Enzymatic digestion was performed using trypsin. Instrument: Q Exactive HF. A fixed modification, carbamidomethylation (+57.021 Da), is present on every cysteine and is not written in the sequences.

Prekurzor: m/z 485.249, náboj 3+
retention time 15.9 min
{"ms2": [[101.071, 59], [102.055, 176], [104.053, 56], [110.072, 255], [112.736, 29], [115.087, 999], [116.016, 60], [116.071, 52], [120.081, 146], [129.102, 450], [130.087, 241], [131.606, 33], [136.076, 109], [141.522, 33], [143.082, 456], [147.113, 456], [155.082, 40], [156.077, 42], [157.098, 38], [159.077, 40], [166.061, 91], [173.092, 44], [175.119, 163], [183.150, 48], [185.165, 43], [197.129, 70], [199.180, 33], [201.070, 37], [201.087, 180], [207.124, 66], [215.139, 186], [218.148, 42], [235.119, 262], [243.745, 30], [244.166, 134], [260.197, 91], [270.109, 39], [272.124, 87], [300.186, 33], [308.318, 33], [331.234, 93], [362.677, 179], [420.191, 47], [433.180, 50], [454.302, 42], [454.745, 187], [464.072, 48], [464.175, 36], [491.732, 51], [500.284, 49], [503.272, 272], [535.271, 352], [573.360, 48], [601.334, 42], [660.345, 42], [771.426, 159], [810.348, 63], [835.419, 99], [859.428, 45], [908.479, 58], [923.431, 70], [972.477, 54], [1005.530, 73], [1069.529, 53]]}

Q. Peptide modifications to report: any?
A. Yes, it has oxidation on M7.

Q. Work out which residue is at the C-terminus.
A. Lysine, written K.

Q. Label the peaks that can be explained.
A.
imm(E) 102.055
imm(M) 104.053
imm(H) 110.072
a2+ 115.087
y1-H2O+ 129.102
y1-NH3+ 130.087
b2+ 143.082
y1+ 147.113
internal-AE-CO 173.092
internal-AE 201.087
internal-PH-CO 207.124
internal-PH 235.119
y2+ 260.197
b3+ 272.124
y3+ 331.234
y9-CH4SO++ 503.272
y9++ 535.271
y5+ 573.360
y7-CH4SO+ 771.426
y7+ 835.419
y8-CH4SO+ 908.479
y8+ 972.477
y9-CH4SO+ 1005.530
y9+ 1069.529

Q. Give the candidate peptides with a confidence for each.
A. AAEIPHM[Oxidation]DIEALK
Estimated probability: 99%